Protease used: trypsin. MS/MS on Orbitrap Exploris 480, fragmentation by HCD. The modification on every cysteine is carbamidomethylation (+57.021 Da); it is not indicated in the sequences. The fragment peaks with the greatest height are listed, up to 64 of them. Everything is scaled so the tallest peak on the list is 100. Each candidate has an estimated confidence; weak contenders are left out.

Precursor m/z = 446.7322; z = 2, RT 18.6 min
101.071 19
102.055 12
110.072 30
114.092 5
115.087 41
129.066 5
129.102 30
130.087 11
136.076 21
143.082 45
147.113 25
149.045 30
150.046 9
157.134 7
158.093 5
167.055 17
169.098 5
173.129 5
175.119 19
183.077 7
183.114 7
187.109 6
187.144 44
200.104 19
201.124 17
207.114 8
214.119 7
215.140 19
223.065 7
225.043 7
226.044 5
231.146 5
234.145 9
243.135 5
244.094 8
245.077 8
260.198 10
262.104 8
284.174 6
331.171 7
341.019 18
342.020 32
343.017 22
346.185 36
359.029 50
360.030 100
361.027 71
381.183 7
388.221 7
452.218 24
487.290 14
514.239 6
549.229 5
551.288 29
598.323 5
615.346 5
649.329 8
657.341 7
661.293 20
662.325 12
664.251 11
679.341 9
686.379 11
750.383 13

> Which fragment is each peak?
- 101.071: imm. Q
- 115.087: a2
- 129.102: y1-H2O
- 130.087: y1-NH3
- 143.082: b2
- 147.113: y1
- 214.119: b3
- 234.145: y2
- 331.171: y6-H2O²⁺
- 381.183: y3
- 388.221: y4-CH4SO
- 452.218: y4
- 487.290: y5-CH4SO
- 551.288: y5
- 615.346: y6-CH4SO
- 662.325: y6-NH3
- 679.341: y6
- 750.383: y7

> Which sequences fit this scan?
AAAQVAM(+15.99)SK (confident)

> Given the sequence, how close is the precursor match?
Calculated m/z 446.7315 implies an error of +1.6 ppm.

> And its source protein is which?
Aconitate hydratase, mitochondrial (A0A8R1WL36), residues 35 to 43.

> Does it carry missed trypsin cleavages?
No.

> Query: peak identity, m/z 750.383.
m/z 750.383 is identified as y7, representing the last 7 residues (AQVAMSK), charge 1+.